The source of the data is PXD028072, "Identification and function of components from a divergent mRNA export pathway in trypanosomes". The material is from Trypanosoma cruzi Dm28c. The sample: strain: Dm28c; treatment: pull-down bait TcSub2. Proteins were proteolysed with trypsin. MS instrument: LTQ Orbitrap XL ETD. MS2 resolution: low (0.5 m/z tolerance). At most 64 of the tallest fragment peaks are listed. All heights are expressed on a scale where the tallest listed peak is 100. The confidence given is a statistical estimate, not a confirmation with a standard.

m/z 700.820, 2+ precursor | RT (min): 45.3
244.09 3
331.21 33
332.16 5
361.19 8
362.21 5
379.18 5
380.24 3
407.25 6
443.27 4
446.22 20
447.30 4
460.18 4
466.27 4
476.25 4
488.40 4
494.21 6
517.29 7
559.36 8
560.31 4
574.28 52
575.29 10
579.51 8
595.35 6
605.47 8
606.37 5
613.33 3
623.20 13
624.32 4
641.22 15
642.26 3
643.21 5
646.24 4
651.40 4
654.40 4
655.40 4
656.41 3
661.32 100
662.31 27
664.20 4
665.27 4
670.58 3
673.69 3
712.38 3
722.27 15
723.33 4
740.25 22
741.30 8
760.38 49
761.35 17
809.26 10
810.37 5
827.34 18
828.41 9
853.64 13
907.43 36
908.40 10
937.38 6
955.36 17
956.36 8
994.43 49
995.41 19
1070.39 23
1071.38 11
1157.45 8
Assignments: y7 at 661.32, y6 at 574.28, y8 at 760.38, y10 at 994.43, y9 at 907.43, y3 at 331.21, y7 isotope at 662.31, b11 at 1070.39, b7 at 740.25, y4 at 446.22, y10 isotope at 995.41, b8 at 827.34, y8 isotope at 761.35, b10 at 955.36, b7-H2O at 722.27, b6 at 641.22, b6-H2O at 623.20, b11 isotope at 1071.38, b8-H2O at 809.26, y9 isotope at 908.40, y6 isotope at 575.29, b8 isotope at 828.41, b7 isotope at 741.30, y11 at 1157.45, b10 isotope at 956.36, y5 at 517.29, b5 at 494.21, b10-H2O at 937.38, b4 at 407.25, a4 at 379.18, b8-H2O isotope at 810.37, y7-H2O at 643.21, b6-H2O isotope at 624.32, a5 at 466.27, y4 isotope at 447.30, b5-H2O at 476.25, b7-H2O isotope at 723.33, a6 at 613.33, b3 at 244.09, b6 isotope at 642.26
Best match: GDAYSFVSGADPSK (near certain, 99%)
Mods: none
Theoretical neutral mass: 1399.6256 Da
Bonds covered: 9 of 13
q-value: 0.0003
Precursor neutral mass: 1399.625 Da
Order not shown by the fragments: G1-A3, P12-K14